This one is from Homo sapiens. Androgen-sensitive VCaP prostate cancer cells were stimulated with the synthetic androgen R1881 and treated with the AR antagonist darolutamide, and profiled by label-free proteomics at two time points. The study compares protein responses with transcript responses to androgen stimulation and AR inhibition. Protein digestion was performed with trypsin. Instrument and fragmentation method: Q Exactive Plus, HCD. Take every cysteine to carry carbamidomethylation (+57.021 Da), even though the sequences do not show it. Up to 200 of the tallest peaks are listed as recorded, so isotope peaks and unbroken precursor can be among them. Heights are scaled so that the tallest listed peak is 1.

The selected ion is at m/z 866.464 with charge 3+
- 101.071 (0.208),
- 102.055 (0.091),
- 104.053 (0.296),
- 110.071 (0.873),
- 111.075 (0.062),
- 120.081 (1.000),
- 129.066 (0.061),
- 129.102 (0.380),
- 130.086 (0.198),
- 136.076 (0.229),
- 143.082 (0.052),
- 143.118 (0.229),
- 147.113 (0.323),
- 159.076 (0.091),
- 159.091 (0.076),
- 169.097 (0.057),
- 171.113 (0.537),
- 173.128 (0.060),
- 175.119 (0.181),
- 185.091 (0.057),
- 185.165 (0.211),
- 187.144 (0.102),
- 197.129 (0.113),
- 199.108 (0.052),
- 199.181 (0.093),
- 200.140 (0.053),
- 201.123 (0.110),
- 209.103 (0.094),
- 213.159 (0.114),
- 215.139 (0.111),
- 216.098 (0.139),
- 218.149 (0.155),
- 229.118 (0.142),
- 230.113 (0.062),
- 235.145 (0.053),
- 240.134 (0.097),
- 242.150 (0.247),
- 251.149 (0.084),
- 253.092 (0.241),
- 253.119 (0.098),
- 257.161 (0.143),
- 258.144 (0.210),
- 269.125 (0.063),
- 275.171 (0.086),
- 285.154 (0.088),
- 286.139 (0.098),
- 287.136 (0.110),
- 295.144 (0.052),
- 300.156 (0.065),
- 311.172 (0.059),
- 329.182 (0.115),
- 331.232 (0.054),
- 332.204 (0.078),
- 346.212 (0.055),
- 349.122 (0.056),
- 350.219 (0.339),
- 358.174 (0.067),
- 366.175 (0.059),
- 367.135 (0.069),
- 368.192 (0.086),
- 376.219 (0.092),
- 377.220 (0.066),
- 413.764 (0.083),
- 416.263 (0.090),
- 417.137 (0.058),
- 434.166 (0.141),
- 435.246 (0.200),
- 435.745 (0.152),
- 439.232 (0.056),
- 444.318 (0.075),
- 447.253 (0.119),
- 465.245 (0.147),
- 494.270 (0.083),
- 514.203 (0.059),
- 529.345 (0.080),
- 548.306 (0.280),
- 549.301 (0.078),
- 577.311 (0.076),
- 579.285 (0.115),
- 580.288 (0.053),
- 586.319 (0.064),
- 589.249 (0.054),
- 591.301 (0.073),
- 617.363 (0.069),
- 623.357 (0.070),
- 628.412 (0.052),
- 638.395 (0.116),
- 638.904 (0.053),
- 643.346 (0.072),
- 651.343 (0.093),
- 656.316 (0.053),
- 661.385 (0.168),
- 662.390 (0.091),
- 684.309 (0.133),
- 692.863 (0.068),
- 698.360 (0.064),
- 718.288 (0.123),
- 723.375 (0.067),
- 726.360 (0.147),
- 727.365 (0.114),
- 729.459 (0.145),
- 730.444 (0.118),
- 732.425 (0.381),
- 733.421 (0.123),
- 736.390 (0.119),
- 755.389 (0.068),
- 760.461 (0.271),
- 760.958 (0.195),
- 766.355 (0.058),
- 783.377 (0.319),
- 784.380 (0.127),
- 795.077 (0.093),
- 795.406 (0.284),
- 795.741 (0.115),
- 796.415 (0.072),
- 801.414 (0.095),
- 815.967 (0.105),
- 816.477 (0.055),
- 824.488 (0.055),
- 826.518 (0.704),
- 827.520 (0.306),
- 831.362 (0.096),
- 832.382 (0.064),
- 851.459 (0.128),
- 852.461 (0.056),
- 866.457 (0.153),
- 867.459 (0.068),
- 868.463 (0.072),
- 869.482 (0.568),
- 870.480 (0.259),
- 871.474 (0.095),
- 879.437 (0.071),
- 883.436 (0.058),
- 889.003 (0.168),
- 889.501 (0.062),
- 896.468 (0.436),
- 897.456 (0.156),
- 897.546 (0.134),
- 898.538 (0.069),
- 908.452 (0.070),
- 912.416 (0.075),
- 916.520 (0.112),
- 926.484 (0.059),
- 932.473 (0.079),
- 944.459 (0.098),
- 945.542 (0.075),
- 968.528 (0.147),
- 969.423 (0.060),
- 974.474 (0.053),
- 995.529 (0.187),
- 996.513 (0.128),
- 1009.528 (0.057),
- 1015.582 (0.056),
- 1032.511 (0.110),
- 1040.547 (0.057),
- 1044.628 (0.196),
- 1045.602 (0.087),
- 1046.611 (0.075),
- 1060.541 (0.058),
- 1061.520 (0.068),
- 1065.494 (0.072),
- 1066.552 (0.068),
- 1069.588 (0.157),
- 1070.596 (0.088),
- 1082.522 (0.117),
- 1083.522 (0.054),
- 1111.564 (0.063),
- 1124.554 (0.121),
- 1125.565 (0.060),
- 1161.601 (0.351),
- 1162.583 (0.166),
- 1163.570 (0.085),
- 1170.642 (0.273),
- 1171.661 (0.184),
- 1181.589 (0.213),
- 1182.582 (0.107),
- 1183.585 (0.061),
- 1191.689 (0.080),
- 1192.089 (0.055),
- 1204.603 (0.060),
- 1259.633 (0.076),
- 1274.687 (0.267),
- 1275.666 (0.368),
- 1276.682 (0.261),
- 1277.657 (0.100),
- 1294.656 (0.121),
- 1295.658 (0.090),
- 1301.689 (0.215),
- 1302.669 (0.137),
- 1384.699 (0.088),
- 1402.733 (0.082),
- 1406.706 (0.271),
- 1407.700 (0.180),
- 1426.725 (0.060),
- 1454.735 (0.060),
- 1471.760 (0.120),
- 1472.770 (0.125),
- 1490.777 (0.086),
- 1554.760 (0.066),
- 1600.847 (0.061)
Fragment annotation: y1 +R at 175.119 | y4 +GLA at 416.263 | y5 +L at 529.345 | y6 +V at 628.412 | y7 +T at 729.459 | y8 +P at 826.518 | y8++ at 413.764 | y9 +A at 897.546 | y10 +F at 1044.628 | y11 +F at 1191.689 | b2 +TL at 215.139 | b11 at 1204.603 | b12 +A at 1275.666 | b13 +M at 1406.706 | b2-H2O at 197.129 | a2 at 187.144 | internal GLA at 242.150 | Imm-E at 102.055 | Imm-M at 104.053 | Imm-H at 110.071 | Imm-F at 120.081 | Imm-H isotope at 111.075 | y8 isotope at 827.520 | b13 isotope at 1407.700
Suggested sequence: TLLVIAHPDDEAMFFAPTVLGLAR
ID confidence: highly likely, 90%
Competing matches: none
PTMs: none | Formula: C120H189N29O33S | Monoisotopic mass: 2596.3723 Da | Share of listed intensity explained: 22% | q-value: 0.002 | Protein match: N-acetylglucosaminyl-phosphatidylinositol de-N-acetylase (PIGL, Q9Y2B2) | Position in protein: 43-66 | Taxon: Homo sapiens | Order not shown by the fragments: T1-L2, L3-E11, G21-A23
Likely also present: VIHDNFGIVEGLMTTVHAITATQK/3 at m/z 865.79, with y1 at 147.113 | b2 at 213.159 | y2 at 275.171 | b3 at 350.219 | y3 at 376.219 | b4 at 465.245 | y5 at 548.306 | b6 at 726.360 | y7 at 732.425 | b7 at 783.377 | y8 at 869.482 | b8 at 896.468 | b9 at 995.529 | y12 at 1301.689 | y15 at 1600.847